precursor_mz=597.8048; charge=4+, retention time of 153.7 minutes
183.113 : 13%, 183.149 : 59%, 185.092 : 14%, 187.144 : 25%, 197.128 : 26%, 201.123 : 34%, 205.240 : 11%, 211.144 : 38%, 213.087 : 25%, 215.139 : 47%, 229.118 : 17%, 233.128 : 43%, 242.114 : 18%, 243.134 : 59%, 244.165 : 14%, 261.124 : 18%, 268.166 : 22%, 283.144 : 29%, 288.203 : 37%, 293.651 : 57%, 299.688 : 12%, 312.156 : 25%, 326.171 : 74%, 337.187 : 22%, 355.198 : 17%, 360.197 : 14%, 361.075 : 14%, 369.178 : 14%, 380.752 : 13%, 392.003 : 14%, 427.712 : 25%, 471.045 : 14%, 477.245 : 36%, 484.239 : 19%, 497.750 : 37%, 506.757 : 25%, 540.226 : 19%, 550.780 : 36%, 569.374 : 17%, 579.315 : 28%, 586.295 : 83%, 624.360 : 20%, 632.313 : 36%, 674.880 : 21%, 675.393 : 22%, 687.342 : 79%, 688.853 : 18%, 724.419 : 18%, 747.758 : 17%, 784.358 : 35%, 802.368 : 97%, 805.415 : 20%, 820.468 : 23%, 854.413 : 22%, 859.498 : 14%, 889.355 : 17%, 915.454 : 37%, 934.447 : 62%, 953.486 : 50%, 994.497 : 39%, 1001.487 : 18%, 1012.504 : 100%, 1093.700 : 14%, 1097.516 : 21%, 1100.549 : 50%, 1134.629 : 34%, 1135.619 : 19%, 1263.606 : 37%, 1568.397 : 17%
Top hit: KHYPDAAAVFYLPLDTPENAR
Assignment confidence: confident
Chemical formula: C110H162N28O32
Intensity explained: 58%
Cleavages seen: 10 of 20
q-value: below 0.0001
Protein: 3-deoxy-D-manno-octulosonic acid transferase (kdtA, Q8KET9)
Protein positions: 101-121
Observed mass: 2387.190 Da
Residues the ladder does not order: K1-A8, P17-E18, N19-R21
Marked peaks:
internal-LP-CO 183.149
internal-PD-CO 185.092
internal-LD-CO 201.123
internal-LP 211.144
internal-PD 213.087
internal-LD 229.118
internal-YP-CO 233.128
internal-YP 261.124
y5^2 293.651
internal-PLD 326.171
y3 360.197
b8^2 427.712
b9^2 477.245
y9-H2O^2 497.750
y9^2 506.757
b10^2 550.780
y5 586.295
b11^2 632.313
y6 687.342
b12^2 688.853
y7-H2O 784.358
y7 802.368
b8 854.413
y8 915.454
b9 953.486
y9-H2O 994.497
y9 1012.504
b10 1100.549
b11 1263.606

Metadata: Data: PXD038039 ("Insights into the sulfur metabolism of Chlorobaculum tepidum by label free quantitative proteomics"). The sample material stems from Chlorobaculum tepidum TLS. Experimental condition: material: whole cell lysate; time: 20 hours post incubation. Cleaved with trypsin. The fragmentation method was HCD.